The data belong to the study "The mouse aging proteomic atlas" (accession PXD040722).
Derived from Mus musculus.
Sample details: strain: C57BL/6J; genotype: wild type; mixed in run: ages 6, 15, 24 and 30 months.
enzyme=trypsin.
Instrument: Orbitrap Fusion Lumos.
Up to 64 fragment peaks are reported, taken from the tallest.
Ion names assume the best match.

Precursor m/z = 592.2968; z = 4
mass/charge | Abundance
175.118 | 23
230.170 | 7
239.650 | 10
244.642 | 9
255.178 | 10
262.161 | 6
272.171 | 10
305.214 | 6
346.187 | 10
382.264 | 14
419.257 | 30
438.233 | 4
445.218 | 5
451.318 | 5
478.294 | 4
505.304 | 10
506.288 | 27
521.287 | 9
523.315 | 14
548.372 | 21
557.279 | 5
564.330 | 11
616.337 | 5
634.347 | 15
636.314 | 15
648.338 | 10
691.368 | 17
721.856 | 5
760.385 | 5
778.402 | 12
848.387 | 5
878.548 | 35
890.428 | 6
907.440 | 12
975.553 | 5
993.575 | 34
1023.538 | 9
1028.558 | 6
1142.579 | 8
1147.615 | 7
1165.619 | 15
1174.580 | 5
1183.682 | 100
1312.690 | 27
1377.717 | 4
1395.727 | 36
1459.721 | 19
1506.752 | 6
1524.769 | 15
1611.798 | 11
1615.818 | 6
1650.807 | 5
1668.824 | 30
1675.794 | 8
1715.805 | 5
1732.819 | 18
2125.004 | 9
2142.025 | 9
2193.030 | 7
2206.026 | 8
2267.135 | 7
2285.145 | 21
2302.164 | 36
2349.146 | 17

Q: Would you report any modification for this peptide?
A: Yes (a TMTpro tag on the N-terminus, oxidation on M7 and a TMTpro tag on K13).

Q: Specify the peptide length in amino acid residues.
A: 15 residues long.

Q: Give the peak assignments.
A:
175.118: y1 +R
382.264: y3++ +K[TMTpro]R
255.178: y3+++
878.548: y4 +D
993.575: y5 +D
1165.619: y7 +GD
1312.690: y8 +F
438.233: y8+++
1459.721: y9 +M[Oxidation]
1675.794: y11 +SE
1732.819: y12 +G
419.257: b1 +[TMTpro]-N
506.288: b2 +S
634.347: b3 +Q
691.368: b4 +G
778.402: b5 +S
907.440: b6 +E
1147.615: y7-H2O
648.338: y8-NH3++
1395.727: y9-CH4SO
721.856: y9-NH3++
1524.769: y10-CH4SO
1611.798: y11-CH4SO
1668.824: y12-CH4SO
1715.805: y12-NH3
616.337: b3-H2O
760.385: b5-H2O
478.294: a2
305.214: intact tag

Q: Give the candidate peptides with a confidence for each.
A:
  [TMTpro]-NSQGSEM[Oxidation]FGDDDK[TMTpro]RR, 99%

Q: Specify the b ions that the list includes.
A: b1, b2, b3, b4, b5 and b6.

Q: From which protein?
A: Desmoplakin (Dsp, E9Q557), residues 605 to 619.